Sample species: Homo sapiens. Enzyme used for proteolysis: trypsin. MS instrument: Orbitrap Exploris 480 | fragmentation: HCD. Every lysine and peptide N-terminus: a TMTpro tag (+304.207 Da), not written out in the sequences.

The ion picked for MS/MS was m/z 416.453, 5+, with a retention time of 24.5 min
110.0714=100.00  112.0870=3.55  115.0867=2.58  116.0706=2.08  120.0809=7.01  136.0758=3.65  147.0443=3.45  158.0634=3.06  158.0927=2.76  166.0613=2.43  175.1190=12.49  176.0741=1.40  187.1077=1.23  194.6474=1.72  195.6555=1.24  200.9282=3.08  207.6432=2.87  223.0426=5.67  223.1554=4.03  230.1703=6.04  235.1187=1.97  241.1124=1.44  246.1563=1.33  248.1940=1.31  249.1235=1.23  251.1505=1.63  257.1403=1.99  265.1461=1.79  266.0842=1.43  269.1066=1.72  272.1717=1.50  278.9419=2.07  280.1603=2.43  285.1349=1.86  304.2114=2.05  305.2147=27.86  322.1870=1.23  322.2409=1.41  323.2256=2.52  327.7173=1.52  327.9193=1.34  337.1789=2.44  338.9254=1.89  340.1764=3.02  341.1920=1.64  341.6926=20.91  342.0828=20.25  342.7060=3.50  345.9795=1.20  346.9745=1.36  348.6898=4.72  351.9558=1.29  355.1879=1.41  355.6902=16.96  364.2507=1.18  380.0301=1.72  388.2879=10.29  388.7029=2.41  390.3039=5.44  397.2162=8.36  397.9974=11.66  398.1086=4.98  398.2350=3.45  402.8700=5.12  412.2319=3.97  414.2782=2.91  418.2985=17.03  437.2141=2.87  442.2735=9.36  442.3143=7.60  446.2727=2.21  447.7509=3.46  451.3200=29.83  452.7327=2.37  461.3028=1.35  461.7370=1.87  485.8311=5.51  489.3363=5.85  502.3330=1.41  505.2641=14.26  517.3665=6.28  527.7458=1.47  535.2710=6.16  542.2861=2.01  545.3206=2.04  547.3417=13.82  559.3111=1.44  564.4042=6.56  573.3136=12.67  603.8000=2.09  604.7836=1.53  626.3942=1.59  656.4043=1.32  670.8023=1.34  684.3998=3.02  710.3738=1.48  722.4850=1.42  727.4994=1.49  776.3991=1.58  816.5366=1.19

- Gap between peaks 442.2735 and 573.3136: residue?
  The step is 131.0401; methionine (M) has residue mass 131.0405 and matches it.

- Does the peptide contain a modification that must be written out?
  No, none.

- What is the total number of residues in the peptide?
  Its length is 10 residues.

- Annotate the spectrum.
  451.3200 → y1
442.3143 → y2++
485.8311 → y3++
442.2735 → b1
573.3136 → b2
710.3738 → b3
355.6902 → b3++
412.2319 → b4++
447.7509 → b5++
505.2641 → b6++
337.1789 → b6+++
414.2782 → a1
545.3206 → a2
322.1870 → int. HIA
437.2141 → int. HIAD
110.0714 → imm. H
305.2147 → cleaved tag

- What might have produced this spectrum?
  1. HMHIADVSKK (99%)

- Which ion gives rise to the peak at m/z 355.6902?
  m/z: 355.6902 | Ion: b3++ | Description: the first 3 residues (HMH), charge 2+

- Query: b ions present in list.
  b1, b2, b3, b4, b5 and b6.